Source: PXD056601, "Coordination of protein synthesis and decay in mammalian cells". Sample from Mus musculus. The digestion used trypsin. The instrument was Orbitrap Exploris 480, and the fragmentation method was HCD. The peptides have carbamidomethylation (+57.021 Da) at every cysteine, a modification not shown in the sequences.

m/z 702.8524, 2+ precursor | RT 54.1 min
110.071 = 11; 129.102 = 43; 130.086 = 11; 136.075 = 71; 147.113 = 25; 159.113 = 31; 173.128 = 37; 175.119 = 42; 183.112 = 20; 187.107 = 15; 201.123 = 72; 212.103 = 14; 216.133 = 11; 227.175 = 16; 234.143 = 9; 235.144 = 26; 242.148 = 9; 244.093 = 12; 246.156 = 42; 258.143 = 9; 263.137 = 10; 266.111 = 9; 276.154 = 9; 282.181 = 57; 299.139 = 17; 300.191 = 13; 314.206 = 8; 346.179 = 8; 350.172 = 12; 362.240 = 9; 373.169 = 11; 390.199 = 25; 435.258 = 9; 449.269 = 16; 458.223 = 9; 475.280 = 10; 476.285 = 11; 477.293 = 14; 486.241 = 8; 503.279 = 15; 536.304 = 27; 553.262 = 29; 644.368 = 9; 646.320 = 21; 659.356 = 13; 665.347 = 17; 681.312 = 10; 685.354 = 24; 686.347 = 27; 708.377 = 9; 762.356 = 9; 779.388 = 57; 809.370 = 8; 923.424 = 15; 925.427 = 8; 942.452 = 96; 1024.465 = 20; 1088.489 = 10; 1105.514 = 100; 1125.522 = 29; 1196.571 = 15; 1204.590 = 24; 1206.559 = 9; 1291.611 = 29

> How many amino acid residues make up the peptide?
Length: 12 residues.

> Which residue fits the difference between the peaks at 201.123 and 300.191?
Difference 99.068, in line with valine (V) (residue mass 99.068).

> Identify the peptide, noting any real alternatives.
ISVYYNESSSKK
Est. probability: 98%
Close rivals: nothing close

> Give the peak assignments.
129.102 y1-H2O; 130.086 y1-NH3; 136.075 imm. Y; 147.113 y1; 159.113 SV-CO internal; 173.128 a2; 183.112 b2-H2O; 187.107 SV internal; 201.123 b2; 216.133 SK internal; 235.144 VY-CO internal; 244.093 NE internal; 263.137 VY internal; 282.181 b3-H2O; 300.191 b3; 350.172 SVY internal; 362.240 y3; 390.199 y7++; 449.269 y4; 536.304 y5; 553.262 y9++; 665.347 y6; 762.356 y7-NH3; 779.388 y7; 925.427 y8-NH3; 942.452 y8; 1088.489 y9-NH3; 1105.514 y9; 1204.590 y10; 1291.611 y11